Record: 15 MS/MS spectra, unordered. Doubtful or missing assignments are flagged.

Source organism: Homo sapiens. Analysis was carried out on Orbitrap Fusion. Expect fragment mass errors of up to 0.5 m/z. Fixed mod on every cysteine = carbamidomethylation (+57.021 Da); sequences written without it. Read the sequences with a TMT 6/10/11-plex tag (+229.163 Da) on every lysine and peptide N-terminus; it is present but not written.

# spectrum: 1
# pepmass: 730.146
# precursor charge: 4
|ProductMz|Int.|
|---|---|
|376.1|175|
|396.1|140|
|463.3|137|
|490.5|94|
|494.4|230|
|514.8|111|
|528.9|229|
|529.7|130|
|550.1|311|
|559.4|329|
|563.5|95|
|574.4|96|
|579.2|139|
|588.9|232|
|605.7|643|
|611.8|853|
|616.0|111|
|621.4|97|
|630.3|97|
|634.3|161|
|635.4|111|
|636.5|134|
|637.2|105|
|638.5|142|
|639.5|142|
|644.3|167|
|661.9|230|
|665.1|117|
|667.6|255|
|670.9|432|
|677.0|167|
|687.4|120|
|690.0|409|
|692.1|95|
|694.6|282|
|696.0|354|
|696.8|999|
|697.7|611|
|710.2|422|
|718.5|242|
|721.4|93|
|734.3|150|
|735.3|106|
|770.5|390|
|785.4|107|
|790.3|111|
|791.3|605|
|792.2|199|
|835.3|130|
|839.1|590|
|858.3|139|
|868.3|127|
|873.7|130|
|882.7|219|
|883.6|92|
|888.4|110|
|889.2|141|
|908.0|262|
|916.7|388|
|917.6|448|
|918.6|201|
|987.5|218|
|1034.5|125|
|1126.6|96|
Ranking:
1. ALPTSKPEGSLHSS(ph)PVGPSSSK (good, 90%)
2. ALPTSKPEGSLHS(ph)SPVGPSSSK (speculative, 10%)
The fragments leave the site open.
Source protein: Zinc finger CCCH domain-containing protein 4 (ZC3H4, Q9UPT8)
Organism: Homo sapiens
Annotation (top candidate):
  376.1 y1
  463.3 y2
  550.1 y3
  637.2 y4
  734.3 y5
  791.3 y6
  987.5 y8
  690.0 y11 2+
  770.5 b11 2+
  839.1 b12 2+
  611.8 b14-H3PO4 3+
  396.1 b2-H2O or y6 2+
  528.9 b6 2+ or y9-H3PO4 2+
  621.4 y10 2+ or y16 3+
  790.3 y13 2+ or b19 3+
  792.2 y6 13C

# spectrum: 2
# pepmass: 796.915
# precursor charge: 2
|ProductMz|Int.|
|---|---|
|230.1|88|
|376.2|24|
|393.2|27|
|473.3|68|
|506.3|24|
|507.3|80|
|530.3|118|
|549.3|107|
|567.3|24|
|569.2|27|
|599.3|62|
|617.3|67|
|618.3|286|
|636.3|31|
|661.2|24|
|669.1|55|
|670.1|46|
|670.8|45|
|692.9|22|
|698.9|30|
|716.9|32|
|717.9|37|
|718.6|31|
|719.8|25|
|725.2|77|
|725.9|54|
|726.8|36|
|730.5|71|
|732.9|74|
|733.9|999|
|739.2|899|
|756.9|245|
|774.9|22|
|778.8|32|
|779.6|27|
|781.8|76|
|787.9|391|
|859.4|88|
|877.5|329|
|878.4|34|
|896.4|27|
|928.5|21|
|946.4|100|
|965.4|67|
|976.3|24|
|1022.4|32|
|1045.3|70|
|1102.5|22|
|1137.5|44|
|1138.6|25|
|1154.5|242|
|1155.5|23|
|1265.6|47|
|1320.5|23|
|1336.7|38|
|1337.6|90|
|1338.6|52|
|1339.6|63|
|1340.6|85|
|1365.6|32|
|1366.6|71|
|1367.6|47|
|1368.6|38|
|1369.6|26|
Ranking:
1. YRS(ph)PYSGPK (firm, 98%)
Source protein: RNA-binding protein 39 (RBM39, Q14498)
Organism: Homo sapiens
Annotation:
  376.2 y1
  473.3 y2
  530.3 y3
  617.3 y4
  877.5 y6
  393.2 b1
  549.3 b2
  976.3 b5
  599.3 y4-H2O
  859.4 y6-H2O
  946.4 y7-H3PO4
  618.3 b3-H3PO4
  878.4 b5-H3PO4
  965.4 b6-H3PO4
  1045.3 b6-H2O
  1022.4 b7-H3PO4
  1102.5 b7-H2O
  787.9 p-H2O 2+

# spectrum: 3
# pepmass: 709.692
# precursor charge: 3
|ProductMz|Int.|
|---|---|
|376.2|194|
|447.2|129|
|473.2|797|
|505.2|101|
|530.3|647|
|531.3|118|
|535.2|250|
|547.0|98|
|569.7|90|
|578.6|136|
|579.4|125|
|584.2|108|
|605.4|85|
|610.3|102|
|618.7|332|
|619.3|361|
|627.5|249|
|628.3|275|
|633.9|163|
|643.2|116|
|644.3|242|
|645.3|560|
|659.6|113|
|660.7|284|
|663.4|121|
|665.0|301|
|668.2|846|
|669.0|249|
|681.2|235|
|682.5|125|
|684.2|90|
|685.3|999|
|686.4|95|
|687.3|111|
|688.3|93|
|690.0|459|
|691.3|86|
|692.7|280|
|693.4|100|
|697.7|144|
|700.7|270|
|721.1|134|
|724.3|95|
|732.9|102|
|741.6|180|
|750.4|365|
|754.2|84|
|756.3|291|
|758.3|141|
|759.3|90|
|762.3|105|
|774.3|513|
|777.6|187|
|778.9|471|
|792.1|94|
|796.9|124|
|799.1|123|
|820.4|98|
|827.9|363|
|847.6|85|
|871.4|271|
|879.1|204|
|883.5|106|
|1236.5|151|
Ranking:
1. DSVINLS(ph)ESVEDGPK (good, 95%)
Source protein: Alpha-mannosidase 2 (MAN2A1, Q16706)
Organism: Homo sapiens
Annotation:
  376.2 y1
  473.2 y2
  530.3 y3
  645.3 y4
  774.3 y5
  685.3 y10 2+
  644.3 b4
  758.3 b5
  871.4 b6
  584.2 b8 2+
  827.9 b13 2+
  756.3 y5-H2O
  535.2 b8-H3PO4 2+
  1236.5 b9-H2O
  578.6 b9-H3PO4 2+
  618.7 b9-H2O 2+
  668.2 b10-H2O 2+
  732.9 b11-H2O 2+
  750.4 b12-H3PO4 2+
  778.9 b13-H3PO4 2+
  799.1 y12 2+ or b12 2+
  759.3 b5 13C

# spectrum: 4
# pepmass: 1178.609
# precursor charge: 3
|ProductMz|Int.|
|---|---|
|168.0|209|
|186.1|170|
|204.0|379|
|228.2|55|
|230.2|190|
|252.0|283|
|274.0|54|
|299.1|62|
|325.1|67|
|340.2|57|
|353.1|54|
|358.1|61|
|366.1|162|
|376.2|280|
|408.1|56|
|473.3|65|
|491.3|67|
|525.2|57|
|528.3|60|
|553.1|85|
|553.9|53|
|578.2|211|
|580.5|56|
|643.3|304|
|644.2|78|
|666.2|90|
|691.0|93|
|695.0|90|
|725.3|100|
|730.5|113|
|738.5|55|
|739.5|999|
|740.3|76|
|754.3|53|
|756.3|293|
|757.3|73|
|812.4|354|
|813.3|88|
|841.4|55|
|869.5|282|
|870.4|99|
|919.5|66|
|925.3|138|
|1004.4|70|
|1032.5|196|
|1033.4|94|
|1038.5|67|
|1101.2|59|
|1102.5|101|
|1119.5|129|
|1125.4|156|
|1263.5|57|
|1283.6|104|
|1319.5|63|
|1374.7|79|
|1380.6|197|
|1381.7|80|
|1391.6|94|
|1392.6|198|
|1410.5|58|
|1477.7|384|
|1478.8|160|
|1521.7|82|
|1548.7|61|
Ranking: no confident match

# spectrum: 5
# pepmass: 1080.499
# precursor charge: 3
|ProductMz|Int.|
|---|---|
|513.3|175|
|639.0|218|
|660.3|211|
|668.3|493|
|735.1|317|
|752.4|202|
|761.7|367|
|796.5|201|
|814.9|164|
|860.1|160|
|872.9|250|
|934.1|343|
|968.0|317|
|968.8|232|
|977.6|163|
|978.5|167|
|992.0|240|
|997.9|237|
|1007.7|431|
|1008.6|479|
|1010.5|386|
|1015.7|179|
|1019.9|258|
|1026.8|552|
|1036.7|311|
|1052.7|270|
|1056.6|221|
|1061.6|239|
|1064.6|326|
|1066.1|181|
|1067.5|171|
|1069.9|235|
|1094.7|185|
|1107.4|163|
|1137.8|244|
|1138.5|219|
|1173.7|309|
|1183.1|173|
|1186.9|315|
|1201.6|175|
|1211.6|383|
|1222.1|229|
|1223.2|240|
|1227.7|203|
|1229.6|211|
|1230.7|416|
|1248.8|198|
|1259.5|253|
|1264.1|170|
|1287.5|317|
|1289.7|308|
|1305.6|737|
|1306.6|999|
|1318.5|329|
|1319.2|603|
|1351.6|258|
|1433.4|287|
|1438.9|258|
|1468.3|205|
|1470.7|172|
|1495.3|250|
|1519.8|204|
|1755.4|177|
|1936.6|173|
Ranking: unknown

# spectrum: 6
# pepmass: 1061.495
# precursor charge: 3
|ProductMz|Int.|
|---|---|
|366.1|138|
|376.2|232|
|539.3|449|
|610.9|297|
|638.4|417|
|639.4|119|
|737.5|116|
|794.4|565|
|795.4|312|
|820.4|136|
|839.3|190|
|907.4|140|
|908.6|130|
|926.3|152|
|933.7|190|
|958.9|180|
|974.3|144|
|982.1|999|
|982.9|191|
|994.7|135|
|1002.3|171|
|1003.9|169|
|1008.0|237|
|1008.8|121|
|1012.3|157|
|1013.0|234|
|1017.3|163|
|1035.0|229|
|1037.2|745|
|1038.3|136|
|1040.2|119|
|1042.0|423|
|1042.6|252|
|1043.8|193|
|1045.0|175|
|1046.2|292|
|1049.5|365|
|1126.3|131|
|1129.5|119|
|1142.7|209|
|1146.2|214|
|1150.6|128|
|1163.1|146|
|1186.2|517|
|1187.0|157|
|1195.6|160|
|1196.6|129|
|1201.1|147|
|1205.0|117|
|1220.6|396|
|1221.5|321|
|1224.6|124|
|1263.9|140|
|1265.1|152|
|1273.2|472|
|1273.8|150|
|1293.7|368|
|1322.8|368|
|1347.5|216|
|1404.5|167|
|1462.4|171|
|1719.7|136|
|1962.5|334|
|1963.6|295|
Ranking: unknown

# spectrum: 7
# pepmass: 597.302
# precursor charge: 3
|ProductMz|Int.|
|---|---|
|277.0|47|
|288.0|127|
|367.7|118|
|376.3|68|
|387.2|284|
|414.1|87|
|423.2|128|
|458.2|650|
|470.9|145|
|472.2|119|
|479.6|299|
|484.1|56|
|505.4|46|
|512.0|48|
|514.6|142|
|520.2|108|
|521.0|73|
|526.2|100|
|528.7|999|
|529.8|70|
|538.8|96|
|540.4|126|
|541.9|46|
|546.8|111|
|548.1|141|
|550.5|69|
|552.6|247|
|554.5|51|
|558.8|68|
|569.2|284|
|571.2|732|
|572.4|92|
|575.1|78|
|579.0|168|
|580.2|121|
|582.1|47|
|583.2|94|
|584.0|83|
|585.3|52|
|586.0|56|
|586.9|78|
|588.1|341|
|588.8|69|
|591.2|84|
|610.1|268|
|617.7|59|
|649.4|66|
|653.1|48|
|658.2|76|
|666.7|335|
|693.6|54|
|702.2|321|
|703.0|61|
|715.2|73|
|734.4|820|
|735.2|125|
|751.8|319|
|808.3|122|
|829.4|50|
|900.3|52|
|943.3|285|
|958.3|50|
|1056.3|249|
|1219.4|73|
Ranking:
1. TS(ph)SEDNLYLAVLR (tentative, 45%)
2. TSS(ph)EDNLYLAVLR (speculative, 35%)
3. T(ph)SSEDNLYLAVLR (speculative, 20%)
The fragments leave the site open.
Annotation (top candidate):
  288.0 y2
  387.2 y3
  458.2 y4
  571.2 y5
  734.4 y6
  367.7 y6 2+
  538.8 y9 2+
  943.3 b6
  1056.3 b7
  528.7 b7 2+
  1219.4 b8
  610.1 b8 2+
  666.7 b9 2+
  702.2 b10 2+
  751.8 b11 2+
  808.3 b12 2+
  423.2 b6-H3PO4 2+
  958.3 b7-H3PO4
  479.6 b7-H3PO4 2+
  617.7 b9-H3PO4 2+
  653.1 b10-H3PO4 2+
  703.0 b11-H3PO4 2+
  591.2 p-H2O 3+
  572.4 y5 13C
  735.2 y6 13C

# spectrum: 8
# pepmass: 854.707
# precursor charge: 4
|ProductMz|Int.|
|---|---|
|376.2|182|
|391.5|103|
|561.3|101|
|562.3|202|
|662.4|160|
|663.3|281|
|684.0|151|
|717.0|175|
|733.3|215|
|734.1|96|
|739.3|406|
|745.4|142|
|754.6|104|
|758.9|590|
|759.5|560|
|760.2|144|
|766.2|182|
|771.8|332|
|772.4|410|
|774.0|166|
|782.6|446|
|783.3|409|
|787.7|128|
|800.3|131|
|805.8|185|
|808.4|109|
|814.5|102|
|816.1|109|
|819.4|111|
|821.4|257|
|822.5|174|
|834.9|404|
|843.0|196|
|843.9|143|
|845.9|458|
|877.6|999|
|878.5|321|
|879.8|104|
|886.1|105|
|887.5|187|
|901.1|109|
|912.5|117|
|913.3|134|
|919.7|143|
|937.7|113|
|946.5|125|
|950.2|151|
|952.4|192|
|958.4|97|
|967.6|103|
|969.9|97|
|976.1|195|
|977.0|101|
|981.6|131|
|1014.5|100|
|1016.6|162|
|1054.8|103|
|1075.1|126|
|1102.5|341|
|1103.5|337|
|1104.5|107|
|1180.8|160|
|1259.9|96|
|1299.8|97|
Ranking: no reliable match

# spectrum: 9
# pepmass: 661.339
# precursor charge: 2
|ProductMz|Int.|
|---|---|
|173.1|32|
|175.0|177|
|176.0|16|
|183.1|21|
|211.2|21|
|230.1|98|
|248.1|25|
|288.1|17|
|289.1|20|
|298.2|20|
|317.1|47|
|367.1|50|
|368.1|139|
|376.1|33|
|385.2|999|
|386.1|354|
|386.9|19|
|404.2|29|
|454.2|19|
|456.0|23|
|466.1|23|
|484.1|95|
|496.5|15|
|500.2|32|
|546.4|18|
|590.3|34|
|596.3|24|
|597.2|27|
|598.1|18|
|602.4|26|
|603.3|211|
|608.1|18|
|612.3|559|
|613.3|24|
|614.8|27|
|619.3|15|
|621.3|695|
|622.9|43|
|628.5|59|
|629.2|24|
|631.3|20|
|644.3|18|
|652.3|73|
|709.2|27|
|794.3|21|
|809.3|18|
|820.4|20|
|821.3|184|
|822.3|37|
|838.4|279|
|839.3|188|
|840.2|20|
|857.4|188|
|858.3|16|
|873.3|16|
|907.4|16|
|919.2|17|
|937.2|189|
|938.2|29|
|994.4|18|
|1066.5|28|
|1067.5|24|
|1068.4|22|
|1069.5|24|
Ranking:
1. SS(ph)PQLDPLR (firm, 99%)
Source protein: Protein LSM14 homolog A (LSM14A, Q8ND56)
Organism: Homo sapiens
Annotation:
  175.0 y1
  288.1 y2
  385.2 y3
  500.2 y4
  838.4 y7
  317.1 b1
  484.1 b2
  709.2 b4
  822.3 b5
  937.2 b6
  367.1 y3-H2O
  368.1 y3-NH3
  596.3 y5-NH3
  820.4 y7-H2O
  821.3 y7-NH3
  907.4 y8-H3PO4
  466.1 b2-H2O
  289.1 a1
  456.0 a2
  794.3 a5
  612.3 p-H3PO4 2+
  652.3 p-H2O 2+
  938.2 b6 13C

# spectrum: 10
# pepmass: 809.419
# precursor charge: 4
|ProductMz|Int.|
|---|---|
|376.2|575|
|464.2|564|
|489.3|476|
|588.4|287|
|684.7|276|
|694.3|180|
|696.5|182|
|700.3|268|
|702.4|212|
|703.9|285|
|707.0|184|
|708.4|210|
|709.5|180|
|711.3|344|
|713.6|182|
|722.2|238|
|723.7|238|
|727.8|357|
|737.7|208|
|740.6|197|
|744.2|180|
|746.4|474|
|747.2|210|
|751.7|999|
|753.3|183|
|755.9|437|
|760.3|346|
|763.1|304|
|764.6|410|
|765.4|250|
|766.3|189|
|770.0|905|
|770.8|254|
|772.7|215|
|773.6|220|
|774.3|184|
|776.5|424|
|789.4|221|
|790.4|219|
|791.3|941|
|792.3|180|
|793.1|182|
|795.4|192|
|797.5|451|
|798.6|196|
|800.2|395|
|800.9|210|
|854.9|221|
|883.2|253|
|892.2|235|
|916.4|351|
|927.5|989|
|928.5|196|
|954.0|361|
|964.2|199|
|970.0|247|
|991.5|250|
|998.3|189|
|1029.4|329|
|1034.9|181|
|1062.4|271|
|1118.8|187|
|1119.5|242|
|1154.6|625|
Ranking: unidentified

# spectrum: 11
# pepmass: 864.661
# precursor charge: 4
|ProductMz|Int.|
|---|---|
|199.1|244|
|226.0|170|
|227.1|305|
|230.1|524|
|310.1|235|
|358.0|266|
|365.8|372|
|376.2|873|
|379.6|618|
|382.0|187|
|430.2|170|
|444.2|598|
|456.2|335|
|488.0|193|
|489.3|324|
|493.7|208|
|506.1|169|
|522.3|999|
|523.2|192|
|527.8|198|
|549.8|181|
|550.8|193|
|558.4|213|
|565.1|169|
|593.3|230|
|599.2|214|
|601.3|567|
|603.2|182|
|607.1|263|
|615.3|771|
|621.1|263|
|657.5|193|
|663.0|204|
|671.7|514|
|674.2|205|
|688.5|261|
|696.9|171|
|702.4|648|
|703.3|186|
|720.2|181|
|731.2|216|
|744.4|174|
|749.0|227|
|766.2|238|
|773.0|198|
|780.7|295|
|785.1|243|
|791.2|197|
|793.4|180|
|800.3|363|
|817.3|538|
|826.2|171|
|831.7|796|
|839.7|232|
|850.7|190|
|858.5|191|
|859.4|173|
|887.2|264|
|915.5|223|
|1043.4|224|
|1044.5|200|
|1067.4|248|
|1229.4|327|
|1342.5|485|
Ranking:
1. FEDHEVGWLPETQPQGSM(ox)NLDSGS(ph)LK (good, 90%)
2. FEDHEVGWLPETQPQGSM(ox)NLDS(ph)GSLK (speculative, 10%)
The fragments leave the site open.
Source protein: Protein Shroom1 (SHROOM1, Q2M3G4)
Organism: Homo sapiens
Annotation (top candidate):
  376.2 y1
  489.3 y2
  800.3 y5
  506.1 b2
  621.1 b3
  379.6 b4 2+
  887.2 b5
  444.2 b5 2+
  493.7 b6 2+
  1043.4 b7
  522.3 b7 2+
  1229.4 b8
  1342.5 b9
  671.7 b9 2+
  720.2 b10 2+
  817.3 y6-H3PO4
  780.7 y13-H3PO4 2+
  488.0 b2-H2O
  603.2 b3-H2O
  615.3 y4-H3PO4 or b8 2+

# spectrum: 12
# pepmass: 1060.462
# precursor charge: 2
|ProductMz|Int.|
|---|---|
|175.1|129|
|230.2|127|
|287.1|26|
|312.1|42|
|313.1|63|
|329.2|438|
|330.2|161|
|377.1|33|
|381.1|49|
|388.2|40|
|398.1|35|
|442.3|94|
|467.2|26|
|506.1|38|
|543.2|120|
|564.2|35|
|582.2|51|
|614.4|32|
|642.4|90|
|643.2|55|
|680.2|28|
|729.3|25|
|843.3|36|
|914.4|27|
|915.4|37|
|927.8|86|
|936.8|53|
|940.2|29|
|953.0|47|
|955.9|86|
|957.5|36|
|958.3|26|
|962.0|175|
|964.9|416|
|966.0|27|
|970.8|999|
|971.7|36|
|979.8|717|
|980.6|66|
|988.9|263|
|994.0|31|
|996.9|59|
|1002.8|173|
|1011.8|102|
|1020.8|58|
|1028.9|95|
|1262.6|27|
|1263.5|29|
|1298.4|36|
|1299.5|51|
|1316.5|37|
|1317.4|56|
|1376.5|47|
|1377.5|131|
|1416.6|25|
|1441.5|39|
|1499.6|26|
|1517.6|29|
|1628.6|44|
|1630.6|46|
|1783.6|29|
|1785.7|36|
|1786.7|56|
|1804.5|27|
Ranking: unidentified

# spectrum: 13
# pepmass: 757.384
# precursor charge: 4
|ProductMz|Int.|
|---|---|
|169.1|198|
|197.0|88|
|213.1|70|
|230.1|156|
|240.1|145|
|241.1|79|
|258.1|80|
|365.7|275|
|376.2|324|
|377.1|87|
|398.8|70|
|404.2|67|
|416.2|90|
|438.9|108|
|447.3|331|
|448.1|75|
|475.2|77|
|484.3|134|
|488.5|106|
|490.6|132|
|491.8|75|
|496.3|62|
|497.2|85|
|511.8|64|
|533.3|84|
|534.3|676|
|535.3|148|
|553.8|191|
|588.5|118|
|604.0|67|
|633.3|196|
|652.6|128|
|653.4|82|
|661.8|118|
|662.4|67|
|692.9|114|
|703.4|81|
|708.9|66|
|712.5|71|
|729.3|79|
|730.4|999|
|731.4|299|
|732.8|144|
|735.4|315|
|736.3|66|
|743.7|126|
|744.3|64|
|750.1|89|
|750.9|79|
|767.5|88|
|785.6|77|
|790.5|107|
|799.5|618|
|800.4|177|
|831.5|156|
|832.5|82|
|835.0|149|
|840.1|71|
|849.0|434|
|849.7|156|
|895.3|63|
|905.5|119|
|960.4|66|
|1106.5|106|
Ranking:
1. S(ph)SVSHSVLSEM(ox)QVIEQETPVSAK (tentative, 45%)
2. SS(ph)VSHSVLSEM(ox)QVIEQETPVSAK (speculative, 30%)
3. SSVS(ph)HSVLSEM(ox)QVIEQETPVSAK (speculative, 15%)
The fragments leave the site open.
Source protein: ADP-ribosylation factor GTPase-activating protein 2 (ARFGAP2, Q8N6H7)
Organism: Homo sapiens
Annotation (top candidate):
  376.2 y1
  447.3 y2
  534.3 y3
  633.3 y4
  730.4 y5
  365.7 y5 2+
  831.5 y6
  416.2 y6 2+
  404.2 b5 2+
  497.2 b7 2+
  1106.5 b8
  553.8 b8 2+
  661.8 b10 2+
  735.4 b11 2+
  799.5 b12 2+
  849.0 b13 2+
  905.5 b14 2+
  712.5 y5-H2O
  398.8 b6-H3PO4 2+
  895.3 b7-H3PO4
  790.5 b12-H2O 2+
  732.8 p-H3PO4 4+
  377.1 y1 13C
  535.3 y3 13C
  731.4 y5 13C
  832.5 y6 13C

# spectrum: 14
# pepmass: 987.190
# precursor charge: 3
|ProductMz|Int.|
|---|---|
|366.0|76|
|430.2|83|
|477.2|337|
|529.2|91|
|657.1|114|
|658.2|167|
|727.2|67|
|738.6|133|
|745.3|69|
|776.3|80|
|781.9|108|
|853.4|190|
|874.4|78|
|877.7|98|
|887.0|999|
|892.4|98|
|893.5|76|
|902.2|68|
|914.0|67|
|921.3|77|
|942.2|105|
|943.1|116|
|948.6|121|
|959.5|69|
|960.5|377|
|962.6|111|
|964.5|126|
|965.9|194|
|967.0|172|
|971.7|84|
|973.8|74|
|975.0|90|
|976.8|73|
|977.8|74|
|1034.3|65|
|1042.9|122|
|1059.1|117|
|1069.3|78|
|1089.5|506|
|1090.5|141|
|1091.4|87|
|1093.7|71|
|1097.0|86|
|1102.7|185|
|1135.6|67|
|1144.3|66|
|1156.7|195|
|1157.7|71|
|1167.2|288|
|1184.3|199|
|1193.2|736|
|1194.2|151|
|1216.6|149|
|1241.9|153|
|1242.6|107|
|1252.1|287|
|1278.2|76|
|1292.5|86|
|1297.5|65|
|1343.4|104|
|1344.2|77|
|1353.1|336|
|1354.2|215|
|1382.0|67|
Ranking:
1. EAVESFAGS(ph)PLSYRPVAIALDTK (firm, 98%)
Source protein: Pyruvate kinase PKLR (PKLR, P30613)
Organism: Homo sapiens
Annotation:
  477.2 y2
  776.3 y5
  960.5 y7
  1156.7 y9
  657.1 y10 2+
  738.6 y11 2+
  781.9 y12 2+
  887.0 y14 2+
  430.2 b2
  529.2 b3
  658.2 b4
  745.3 b5
  892.4 b6
  1241.9 b21 2+
  921.3 y15-H3PO4 2+
  1059.1 y18-H3PO4 2+
  1102.7 y19-H3PO4 2+
  1167.2 y20-H3PO4 2+
  1252.1 y22-H3PO4 2+
  727.2 b5-H2O
  874.4 b6-H2O
  1089.5 b9-H3PO4
  853.4 b14-H3PO4 2+
  1135.6 b20-H3PO4 2+
  1193.2 b21-H3PO4 2+
  1090.5 b9-H3PO4 13C
  1157.7 y9 13C

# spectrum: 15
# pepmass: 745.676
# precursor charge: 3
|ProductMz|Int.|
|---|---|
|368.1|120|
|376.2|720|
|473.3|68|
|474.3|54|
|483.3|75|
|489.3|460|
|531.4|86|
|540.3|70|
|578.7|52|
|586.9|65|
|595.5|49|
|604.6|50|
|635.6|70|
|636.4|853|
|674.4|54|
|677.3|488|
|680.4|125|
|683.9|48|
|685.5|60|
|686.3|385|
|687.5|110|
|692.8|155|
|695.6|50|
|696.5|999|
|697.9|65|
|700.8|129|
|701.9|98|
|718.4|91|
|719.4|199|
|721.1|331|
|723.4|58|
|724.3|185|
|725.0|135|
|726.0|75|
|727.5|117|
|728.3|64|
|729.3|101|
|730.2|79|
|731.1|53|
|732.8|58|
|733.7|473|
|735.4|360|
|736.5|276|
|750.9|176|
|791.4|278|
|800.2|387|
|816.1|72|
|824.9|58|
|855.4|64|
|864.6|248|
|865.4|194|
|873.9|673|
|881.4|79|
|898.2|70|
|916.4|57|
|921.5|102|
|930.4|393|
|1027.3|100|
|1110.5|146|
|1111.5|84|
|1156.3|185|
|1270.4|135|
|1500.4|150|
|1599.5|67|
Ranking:
1. ENET(ph)DEENTEVM(ox)IK (firm, 99%)
Source protein: Regulator of nonsense transcripts 2 (UPF2, Q9HAU5)
Organism: Homo sapiens
Annotation:
  376.2 y1
  489.3 y2
  636.4 y3
  735.4 y4
  368.1 y4 2+
  864.6 y5
  483.3 y6 2+
  540.3 y7 2+
  473.3 b2
  898.2 b5
  1027.3 b6
  1156.3 b7
  578.7 b7 2+
  1270.4 b8
  635.6 b8 2+
  686.3 b9 2+
  1500.4 b10
  750.9 b10 2+
  1599.5 b11
  800.2 b11 2+
  873.9 b12 2+
  930.4 b13 2+
  531.4 y7-H2O 2+
  586.9 b8-H3PO4 2+
  677.3 b9-H2O 2+
  791.4 b11-H2O 2+
  824.9 b12-H3PO4 2+
  921.5 b13-H2O 2+